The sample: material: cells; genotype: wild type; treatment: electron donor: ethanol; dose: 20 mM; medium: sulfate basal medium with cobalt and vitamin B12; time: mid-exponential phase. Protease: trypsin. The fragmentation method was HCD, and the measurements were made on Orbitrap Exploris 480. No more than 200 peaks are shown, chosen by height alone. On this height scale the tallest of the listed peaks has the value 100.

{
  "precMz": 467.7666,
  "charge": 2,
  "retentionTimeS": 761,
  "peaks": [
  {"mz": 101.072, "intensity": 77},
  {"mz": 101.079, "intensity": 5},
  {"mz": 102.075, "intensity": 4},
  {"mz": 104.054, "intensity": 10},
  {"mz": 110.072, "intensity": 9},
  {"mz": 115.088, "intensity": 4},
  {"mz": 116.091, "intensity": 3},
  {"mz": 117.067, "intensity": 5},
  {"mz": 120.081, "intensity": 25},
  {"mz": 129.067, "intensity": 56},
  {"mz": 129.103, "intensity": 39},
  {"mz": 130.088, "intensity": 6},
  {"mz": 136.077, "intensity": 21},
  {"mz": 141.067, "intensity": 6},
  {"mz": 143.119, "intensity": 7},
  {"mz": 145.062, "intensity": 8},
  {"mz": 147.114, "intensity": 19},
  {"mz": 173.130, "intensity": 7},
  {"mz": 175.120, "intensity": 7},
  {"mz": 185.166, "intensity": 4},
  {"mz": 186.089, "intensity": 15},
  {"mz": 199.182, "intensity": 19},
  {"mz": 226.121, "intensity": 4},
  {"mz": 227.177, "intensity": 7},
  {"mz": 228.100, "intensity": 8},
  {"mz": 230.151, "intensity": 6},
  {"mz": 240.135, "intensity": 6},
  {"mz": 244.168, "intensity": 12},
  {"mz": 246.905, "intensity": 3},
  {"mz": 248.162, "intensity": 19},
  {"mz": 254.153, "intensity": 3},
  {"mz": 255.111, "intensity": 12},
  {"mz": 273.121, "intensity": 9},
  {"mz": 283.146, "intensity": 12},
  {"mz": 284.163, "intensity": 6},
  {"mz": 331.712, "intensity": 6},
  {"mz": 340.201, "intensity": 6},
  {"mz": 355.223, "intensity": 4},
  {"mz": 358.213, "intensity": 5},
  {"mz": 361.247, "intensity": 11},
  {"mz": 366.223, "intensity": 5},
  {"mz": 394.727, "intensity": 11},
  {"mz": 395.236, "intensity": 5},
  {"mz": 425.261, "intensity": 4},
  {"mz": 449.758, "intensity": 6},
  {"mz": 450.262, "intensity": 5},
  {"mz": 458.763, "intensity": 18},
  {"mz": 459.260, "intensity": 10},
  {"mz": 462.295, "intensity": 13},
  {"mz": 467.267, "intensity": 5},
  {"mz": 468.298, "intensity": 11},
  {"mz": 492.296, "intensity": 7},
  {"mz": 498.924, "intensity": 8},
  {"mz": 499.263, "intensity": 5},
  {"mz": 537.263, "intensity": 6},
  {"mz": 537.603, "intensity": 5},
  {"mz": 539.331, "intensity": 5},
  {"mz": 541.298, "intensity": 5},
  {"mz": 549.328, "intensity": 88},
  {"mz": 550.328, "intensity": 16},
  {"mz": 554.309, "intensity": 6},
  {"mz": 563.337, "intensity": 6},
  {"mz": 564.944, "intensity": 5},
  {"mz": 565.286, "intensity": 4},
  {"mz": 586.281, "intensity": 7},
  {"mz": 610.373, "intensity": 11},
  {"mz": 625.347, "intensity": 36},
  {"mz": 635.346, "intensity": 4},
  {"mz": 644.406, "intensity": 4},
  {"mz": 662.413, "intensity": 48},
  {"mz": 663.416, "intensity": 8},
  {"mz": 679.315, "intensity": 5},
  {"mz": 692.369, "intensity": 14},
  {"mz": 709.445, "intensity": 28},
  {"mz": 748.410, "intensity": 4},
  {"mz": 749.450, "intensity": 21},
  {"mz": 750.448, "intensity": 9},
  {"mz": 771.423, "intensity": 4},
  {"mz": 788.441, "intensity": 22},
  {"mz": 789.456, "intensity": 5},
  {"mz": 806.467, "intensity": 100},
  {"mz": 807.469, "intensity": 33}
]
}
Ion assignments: a2 (101.072) | a2 iso1 (102.075) | internal GS-CO (117.067) | b2 (129.067) | y1-H2O (129.103) | y1-NH3 (130.088) | internal GS (145.062) | y1 (147.114) | b3 (186.089) | y2-H2O (230.151) | y2 (248.162) | b4-H2O (255.111) | b4 (273.121) | y6++ (331.712) | y3 (361.247) | y7-H2O++ (366.223) | prec-H2O++ (458.763) | y4 (462.295) | y5 (549.328) | y5 iso1 (550.328) | y6-H2O (644.406) | y6 (662.413) | y6 iso1 (663.416) | y7 (749.450) | y7 iso1 (750.448) | y8 (806.467) | y8 iso1 (807.469)
First choice: GAGSISTLTK
Match confidence: 0.99
Alternative assignments: none in contention
Mods: none
Bond coverage: 8 of 9
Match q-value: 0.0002
Protein: Molybdopterin molybdenumtransferase (C3Y92_15530, A0A4V0YR49)
Protein positions: 365-374
Order not shown by the fragments: G1-A2